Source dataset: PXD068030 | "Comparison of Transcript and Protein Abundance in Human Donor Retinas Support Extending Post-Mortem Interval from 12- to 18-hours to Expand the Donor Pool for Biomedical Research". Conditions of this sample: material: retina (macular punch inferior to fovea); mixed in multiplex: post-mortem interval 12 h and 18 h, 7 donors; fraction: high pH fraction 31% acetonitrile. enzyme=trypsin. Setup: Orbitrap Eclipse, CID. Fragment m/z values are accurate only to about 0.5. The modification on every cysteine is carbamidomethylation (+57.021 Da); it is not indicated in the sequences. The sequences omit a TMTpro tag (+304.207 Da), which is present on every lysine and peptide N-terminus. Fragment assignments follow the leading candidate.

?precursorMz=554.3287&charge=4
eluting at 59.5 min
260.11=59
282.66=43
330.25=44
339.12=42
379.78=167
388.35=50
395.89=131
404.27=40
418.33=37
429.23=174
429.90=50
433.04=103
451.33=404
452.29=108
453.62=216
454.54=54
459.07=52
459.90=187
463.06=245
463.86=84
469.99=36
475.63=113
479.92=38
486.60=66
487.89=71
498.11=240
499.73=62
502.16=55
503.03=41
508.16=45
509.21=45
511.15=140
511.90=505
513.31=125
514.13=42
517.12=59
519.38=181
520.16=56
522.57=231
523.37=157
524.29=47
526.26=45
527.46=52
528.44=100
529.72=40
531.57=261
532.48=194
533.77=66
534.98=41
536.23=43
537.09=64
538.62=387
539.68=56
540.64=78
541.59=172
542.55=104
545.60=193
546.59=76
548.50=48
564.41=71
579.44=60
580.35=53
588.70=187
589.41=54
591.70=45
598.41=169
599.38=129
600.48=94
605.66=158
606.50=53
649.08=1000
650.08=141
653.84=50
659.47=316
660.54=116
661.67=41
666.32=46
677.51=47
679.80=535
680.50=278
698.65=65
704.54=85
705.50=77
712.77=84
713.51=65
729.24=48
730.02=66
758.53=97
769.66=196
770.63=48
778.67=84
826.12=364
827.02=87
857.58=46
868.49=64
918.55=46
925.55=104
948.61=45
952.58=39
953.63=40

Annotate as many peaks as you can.
y1 451.33; y2 564.41; y3 677.51; y9++ 649.08; y11++ 778.67; b1 418.33; b2 531.57; b3 659.47; b5 918.55; b12++ 826.12; b11++ or y11-H2O++ 769.66; y1 isotope 452.29; b3 isotope 660.54

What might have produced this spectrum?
{"LLQMQPAQHGEIIK": "almost certain"}

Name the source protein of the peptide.
AP-3 complex subunit beta-1 (AP3B1, O00203), residues 468 to 481; it is shared, with other genes numbering 1.

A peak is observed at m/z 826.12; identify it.
The peak at m/z 826.12 is b12++: the first 12 residues (LLQMQPAQHGEI), charge 2+.